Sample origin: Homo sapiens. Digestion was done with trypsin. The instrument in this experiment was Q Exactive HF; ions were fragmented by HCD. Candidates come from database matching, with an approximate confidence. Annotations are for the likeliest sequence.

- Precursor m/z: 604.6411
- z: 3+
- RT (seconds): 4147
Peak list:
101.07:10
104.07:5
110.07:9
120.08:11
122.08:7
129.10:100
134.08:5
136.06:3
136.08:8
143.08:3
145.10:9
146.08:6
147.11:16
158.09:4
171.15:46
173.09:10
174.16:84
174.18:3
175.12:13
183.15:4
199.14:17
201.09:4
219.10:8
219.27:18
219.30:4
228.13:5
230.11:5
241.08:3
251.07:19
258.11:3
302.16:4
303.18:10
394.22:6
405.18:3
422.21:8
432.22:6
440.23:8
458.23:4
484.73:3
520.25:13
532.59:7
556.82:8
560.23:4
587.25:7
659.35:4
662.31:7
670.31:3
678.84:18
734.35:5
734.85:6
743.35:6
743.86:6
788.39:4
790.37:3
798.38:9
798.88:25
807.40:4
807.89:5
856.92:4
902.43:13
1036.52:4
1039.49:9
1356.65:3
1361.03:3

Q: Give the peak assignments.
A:
y(1) +R 175.12
y(2) +Q 303.18
y(3) +E 432.22
y(5) +NL 659.35
y(6) +E 788.39
y(7) +N 902.43
y(8) +H 1039.49
y(8)++ 520.25
y(11) +FGL 1356.65
y(11)++ 678.84
y(12)++ +E 743.35
y(13)++ +Q 807.40
y(14)++ +V 856.92
b(2) +VV 199.14
y(1)-NH3 158.09
y(12)-H2O++ 734.35
y(12)-NH3++ 734.85
y(13)-H2O++ 798.38
y(13)-NH3++ 798.88
a(2) 171.15
internal QEF 405.18
internal GLHN 422.21
imm(Q) 101.07
imm(H) 110.07
imm(F) 120.08
y(12)++ isotope 743.86
y(13)++ isotope 807.89

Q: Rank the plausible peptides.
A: VVQEFGLHNENLEQR (prob. 99%)